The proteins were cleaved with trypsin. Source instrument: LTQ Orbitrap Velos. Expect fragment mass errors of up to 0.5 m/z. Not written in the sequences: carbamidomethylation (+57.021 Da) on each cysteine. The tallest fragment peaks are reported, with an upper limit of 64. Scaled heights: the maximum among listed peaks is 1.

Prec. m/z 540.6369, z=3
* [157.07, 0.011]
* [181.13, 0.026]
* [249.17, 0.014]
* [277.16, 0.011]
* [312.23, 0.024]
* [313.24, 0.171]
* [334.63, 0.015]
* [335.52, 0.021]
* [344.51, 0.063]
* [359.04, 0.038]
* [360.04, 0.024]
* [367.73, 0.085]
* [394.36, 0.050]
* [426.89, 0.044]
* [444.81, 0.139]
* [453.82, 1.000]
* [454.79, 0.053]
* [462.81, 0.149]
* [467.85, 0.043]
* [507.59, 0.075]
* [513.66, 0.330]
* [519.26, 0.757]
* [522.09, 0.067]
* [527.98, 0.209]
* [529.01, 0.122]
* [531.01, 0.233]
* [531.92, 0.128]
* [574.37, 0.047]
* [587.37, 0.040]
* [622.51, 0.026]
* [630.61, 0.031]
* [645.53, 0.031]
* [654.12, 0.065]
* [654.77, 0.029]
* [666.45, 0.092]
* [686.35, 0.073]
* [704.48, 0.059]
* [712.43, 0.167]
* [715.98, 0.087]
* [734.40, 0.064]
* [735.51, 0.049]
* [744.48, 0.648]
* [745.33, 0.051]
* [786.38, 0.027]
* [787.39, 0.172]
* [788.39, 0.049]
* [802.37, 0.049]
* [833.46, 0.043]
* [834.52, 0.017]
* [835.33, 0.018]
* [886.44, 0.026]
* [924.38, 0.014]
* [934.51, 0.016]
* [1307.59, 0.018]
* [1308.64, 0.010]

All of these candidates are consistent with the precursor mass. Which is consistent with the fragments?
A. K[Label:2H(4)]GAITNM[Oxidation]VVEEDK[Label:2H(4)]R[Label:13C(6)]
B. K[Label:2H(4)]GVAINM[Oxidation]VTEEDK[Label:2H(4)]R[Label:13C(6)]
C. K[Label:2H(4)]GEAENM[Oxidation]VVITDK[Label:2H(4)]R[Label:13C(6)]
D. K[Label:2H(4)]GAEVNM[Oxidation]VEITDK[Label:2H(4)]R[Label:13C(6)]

Answer B: K[Label:2H(4)]GVAINM[Oxidation]VTEEDK[Label:2H(4)]R[Label:13C(6)].

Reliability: 0.99
Fragment annotation: 181.13 y1, 313.24 y2, 686.35 y5, 787.39 y6, 394.36 y6++, 886.44 y7, 574.37 y9++, 666.45 y11++, 444.81 y11+++, 715.98 y12++, 744.48 y13++, 587.37 b6, 734.40 b7, 367.73 b7++, 833.46 b8, 934.51 b9, 467.85 b9++, 1307.59 b12, 645.53 b12-H2O++, 788.39 y6 13C, 834.52 b8 13C, 1308.64 b12 13C